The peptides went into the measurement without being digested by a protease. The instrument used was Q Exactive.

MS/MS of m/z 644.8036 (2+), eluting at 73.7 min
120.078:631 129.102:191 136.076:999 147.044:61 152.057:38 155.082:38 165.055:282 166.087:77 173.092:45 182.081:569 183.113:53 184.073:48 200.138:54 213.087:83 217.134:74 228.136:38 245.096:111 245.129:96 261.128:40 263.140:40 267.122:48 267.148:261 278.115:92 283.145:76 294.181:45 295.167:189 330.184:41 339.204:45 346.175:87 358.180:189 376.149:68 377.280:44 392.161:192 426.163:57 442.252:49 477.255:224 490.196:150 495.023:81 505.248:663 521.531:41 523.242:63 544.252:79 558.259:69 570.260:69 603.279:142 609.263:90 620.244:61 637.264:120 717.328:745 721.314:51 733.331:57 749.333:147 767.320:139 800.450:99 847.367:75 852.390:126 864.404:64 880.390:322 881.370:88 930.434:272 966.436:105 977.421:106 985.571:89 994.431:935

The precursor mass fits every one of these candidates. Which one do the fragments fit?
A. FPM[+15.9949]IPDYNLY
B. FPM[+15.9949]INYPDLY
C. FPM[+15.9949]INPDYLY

Option: A; peptide: FPM[+15.9949]IPDYNLY. For the b and y ions, the match counts are 8 for A, 6 for B and 6 for C.

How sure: high, 99%
Identified fragments: 182.081: y1; 295.167: y2; 245.129: b2; 392.161: b3; 505.248: b4; 717.328: b6; 880.390: b7; 994.431: b8; 767.320: y6-NH3; 930.434: b8-CH4SO; 217.134: a2; 477.255: a4; 852.390: a7; 966.436: a8; 200.138: int(NL-CO); 213.087: int(PD); 228.136: int(NL); 245.096: int(PM[+15.9949]); 261.128: int(M[+15.9949]I); 278.115: int(YN); 358.180: int(PM[+15.9949]I); 376.149: int(PDY); 490.196: int(PDYN); 570.260: int(PM[+15.9949]IPD); 603.279: int(PDYNL); 136.076: imm Y